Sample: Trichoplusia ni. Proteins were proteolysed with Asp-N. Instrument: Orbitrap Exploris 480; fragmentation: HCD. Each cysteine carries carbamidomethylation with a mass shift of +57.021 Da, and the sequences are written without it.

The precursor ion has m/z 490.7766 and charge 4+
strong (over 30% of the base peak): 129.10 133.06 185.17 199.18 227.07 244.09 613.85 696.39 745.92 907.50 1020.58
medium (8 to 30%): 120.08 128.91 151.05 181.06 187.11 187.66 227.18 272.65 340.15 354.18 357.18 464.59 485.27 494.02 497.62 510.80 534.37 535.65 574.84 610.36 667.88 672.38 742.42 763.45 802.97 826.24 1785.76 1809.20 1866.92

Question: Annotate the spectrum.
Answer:
  763.45 y6
  907.50 y8
  1020.58 y9
  510.80 y9(2+)
  574.84 y10(2+)
  610.36 y11(2+)
  667.88 y12(2+)
  696.39 y13(2+)
  464.59 y13(3+)
  745.92 y14(2+)
  497.62 y14(3+)
  244.09 b2
  357.18 b3
  227.07 b2-NH3
  340.15 b3-NH3
  199.18 int(LL-CO)
  227.18 int(LL)
  120.08 immonium F

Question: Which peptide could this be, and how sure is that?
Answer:
* DQLLVGDAKLGSAIREKF 0.99

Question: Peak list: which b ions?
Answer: b2 and b3.

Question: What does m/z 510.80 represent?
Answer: m/z 510.80: y9(2+), the last 9 residues (LGSAIREKF), charge 2+.